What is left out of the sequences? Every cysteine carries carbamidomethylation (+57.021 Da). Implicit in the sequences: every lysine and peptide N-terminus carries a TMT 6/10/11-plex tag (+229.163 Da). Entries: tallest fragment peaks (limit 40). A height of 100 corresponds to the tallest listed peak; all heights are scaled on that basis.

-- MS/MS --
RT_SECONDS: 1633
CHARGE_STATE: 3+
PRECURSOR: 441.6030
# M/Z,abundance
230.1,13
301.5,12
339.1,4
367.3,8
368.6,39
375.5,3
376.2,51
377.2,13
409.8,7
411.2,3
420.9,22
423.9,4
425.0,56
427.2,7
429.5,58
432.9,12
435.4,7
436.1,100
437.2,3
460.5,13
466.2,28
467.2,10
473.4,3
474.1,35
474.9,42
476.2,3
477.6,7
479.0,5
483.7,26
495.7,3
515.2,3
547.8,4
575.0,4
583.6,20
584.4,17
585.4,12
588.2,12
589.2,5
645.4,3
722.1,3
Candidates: {"HVPGGGNVK": "near certain"}
PTMs: only the fixed ones; Matched intensity: 39%; Bonds covered: 4 of 8; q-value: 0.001; Cleavage: one end was not made by the enzyme; Order not shown by the fragments: P3-N7
Fragment ions:
ion	m/z
y1	376.2
y7²⁺	429.5
y8²⁺	479.0
b1	367.3
b2	466.2
b7²⁺	425.0
b8²⁺	474.1
y1 M+1	377.2
b2 M+1	467.2

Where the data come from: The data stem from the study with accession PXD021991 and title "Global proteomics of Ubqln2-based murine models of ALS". Species in the dataset: Homo sapiens and Mus musculus. Digestion of the proteins employed trypsin. Fragmentation mode: CID. Fragment tolerance: 0.5 m/z.